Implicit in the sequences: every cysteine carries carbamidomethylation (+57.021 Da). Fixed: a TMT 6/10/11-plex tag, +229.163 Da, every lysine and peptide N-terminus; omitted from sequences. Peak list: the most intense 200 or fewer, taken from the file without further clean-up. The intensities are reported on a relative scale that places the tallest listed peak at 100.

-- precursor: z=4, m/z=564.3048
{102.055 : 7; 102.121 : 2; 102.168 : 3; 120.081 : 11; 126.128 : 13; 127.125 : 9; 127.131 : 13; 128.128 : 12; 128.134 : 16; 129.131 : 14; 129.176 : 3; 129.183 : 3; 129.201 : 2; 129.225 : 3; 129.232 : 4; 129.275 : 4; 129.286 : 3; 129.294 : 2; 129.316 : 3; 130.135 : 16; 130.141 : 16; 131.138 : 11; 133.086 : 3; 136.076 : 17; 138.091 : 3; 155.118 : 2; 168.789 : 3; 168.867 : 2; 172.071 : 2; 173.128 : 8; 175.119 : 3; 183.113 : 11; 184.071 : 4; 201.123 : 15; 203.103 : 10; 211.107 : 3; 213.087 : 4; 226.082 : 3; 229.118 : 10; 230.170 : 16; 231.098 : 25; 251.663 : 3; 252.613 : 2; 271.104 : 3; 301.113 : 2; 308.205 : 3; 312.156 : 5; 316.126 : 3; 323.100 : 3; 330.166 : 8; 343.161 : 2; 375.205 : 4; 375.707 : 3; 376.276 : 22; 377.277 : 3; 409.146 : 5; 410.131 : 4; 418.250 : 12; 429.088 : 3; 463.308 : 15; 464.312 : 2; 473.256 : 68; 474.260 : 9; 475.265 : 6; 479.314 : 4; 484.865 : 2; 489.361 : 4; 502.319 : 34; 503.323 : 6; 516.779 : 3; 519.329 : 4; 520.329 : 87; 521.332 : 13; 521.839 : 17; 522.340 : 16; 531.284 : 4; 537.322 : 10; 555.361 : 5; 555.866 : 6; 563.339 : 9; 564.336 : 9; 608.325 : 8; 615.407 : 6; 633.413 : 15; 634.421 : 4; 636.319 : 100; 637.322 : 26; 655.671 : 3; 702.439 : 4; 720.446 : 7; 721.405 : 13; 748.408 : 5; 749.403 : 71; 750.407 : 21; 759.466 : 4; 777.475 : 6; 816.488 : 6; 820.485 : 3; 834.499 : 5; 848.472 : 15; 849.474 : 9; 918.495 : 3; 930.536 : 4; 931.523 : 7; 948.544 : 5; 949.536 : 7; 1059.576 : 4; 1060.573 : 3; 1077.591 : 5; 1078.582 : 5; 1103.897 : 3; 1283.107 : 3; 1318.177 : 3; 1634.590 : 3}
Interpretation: GADYLVTEVENGGSLGSK [99%]
Chemical formula: C92[13C]8H162N22[15N]2O34
Explained intensity: 75%
Bonds covered: 9 of 17
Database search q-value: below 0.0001
Precursor neutral mass: 2253.190 Da
Explained peaks: 102.055 = E immonium; 126.128 = tag reporter; 127.125 = tag reporter; 127.131 = tag reporter; 128.128 = tag reporter; 128.134 = tag reporter; 129.131 = tag reporter; 130.135 = tag reporter; 130.141 = tag reporter; 131.138 = tag reporter; 136.076 = Y immonium; 172.071 = int(NG); 173.128 = int(VT-CO); 183.113 = int(VT-H2O); 201.123 = int(VT); 203.103 = int(TE-CO); 211.107 = int(EV-H2O); 213.087 = int(TE-H2O); 229.118 = int(EV); 230.170 = intact tag; 231.098 = int(TE); 251.663 = y3-H2O++; 301.113 = int(ENG); 308.205 = y4-H2O++; 312.156 = int(VTE-H2O); 316.126 = int(NGGS); 330.166 = int(VTE); 343.161 = int(VEN); 376.276 = y1; 377.277 = y1 iso1; 463.308 = y2; 464.312 = y2 iso1; 473.256 = b3; 474.260 = b3 iso1; 475.265 = b3 iso2; 502.319 = y3-H2O; 503.323 = y3-H2O iso1; 520.329 = y3; 521.332 = y3 iso1; 608.325 = a4; 615.407 = y4-H2O; 633.413 = y4; 634.421 = y4 iso1; 636.319 = b4; 637.322 = b4 iso1; 702.439 = y5-H2O; 720.446 = y5; 721.405 = a5; 749.403 = b5; 750.407 = b5 iso1; 848.472 = b6; 849.474 = b6 iso1

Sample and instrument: Sample species: Rattus norvegicus. The enzyme used for digestion was trypsin. Spectrometer: LTQ Orbitrap Elite.